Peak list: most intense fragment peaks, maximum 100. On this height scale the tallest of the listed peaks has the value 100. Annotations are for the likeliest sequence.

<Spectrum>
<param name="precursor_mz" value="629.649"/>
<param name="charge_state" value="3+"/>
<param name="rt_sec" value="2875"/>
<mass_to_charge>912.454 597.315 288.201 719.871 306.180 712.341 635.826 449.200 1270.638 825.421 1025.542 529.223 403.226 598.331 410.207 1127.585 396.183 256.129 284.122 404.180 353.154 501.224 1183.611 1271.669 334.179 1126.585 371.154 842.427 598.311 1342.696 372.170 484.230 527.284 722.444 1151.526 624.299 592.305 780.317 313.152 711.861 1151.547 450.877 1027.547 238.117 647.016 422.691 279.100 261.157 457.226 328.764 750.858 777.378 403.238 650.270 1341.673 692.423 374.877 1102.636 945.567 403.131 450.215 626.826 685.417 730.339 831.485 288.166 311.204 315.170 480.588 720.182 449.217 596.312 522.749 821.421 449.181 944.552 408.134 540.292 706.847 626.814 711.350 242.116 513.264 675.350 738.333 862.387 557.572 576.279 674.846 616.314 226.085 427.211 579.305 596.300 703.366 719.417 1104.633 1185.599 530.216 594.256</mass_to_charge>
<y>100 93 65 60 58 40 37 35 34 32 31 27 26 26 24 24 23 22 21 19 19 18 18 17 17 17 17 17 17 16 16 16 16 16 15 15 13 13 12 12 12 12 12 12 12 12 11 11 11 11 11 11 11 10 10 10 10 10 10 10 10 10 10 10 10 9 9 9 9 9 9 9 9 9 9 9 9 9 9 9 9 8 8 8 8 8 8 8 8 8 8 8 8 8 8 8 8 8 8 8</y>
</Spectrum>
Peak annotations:
| m/z | ion |
|---|---|
| 912.45 | y8+ |
| 597.32 | y5+ |
| 288.20 | y2+ |
| 719.87 | y14++ |
| 306.18 | a2+ |
| 712.34 | y6+ |
| 635.83 | y12++ |
| 449.20 | b3+ |
| 1270.64 | y12+ |
| 825.42 | y7+ |
| 1025.54 | y9+ |
| 403.23 | y3+ |
| 1127.59 | y10+ isotope |
| 256.13 | int PAS |
| 284.12 | int DPA |
| 1183.61 | y11+ |
| 334.18 | b2+ |
| 1126.59 | y10+ |
| 371.15 | int DPAS |
| 527.28 | int PASGTI |
| 592.31 | y11++ |
| 313.15 | int PASG |
| 238.12 | int PAS-H2O |
| 279.10 | int YD |
| 777.38 | y15++ |
| 1341.67 | y13+ |
| 540.29 | y4+ |
| 626.81 | y12-H2O++ |
| 711.35 | y14-NH3++ |
| 513.26 | y9++ |
| 862.39 | b8+ |
| 579.31 | y5-H2O+ |
Top candidate: (cam)-LYDPASGTISLDGHDIR, probability 60%; or another sequence or form, probability 40%
Measured neutral mass: 1885.925 Da

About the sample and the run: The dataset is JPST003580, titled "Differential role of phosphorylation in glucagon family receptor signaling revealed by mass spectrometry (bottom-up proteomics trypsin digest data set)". The analysed material came from Homo sapiens. Recorded for this sample: strain: FreeStyle 293-F; material: cells; treatment: biotinylated GCGR agonist; dose: 1 µM; time: 10 min. Protease used: trypsin.